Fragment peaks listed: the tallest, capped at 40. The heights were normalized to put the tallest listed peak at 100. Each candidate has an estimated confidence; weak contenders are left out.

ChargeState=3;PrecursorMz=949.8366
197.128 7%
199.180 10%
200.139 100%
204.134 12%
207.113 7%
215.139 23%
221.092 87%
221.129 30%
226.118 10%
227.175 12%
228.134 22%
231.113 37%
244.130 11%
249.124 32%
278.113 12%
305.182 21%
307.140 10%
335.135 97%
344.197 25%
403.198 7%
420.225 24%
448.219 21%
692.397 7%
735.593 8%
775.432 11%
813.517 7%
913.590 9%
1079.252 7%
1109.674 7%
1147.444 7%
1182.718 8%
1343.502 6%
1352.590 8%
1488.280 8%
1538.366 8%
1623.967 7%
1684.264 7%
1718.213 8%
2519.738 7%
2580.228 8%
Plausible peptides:
1. GYNIVSGSTENHLFLVDLIDKNITGK, 60%
Neutral mass: 2846.488 Da
Peak annotations:
197.128 7% (none)
199.180 10% (none)
200.139 100% (none)
204.134 12% (y2)
207.113 7% (none)
215.139 23% (none)
221.092 87% (b2)
221.129 30% (none)
226.118 10% (internal VSG-H2O)
227.175 12% (none)
228.134 22% (none)
231.113 37% (none)
244.130 11% (internal VSG)
249.124 32% (none)
278.113 12% (none)
305.182 21% (y3)
307.140 10% (a3)
335.135 97% (b3)
344.197 25% (none)
403.198 7% (none)
420.225 24% (a4)
448.219 21% (b4)
692.397 7% (none)
735.593 8% (none)
775.432 11% (y7)
813.517 7% (none)
913.590 9% (none)
1079.252 7% (none)
1109.674 7% (none)
1147.444 7% (none)
1182.718 8% (none)
1343.502 6% (none)
1352.590 8% (none)
1488.280 8% (none)
1538.366 8% (none)
1623.967 7% (none)
1684.264 7% (none)
1718.213 8% (none)
2519.738 7% (none)
2580.228 8% (none)

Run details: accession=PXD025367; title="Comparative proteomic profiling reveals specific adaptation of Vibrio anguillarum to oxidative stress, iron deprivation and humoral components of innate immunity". Derived from Vibrio anguillarum. Digestion of the proteins employed trypsin. Fragmentation was carried out by HCD, with Q Exactive as the instrument.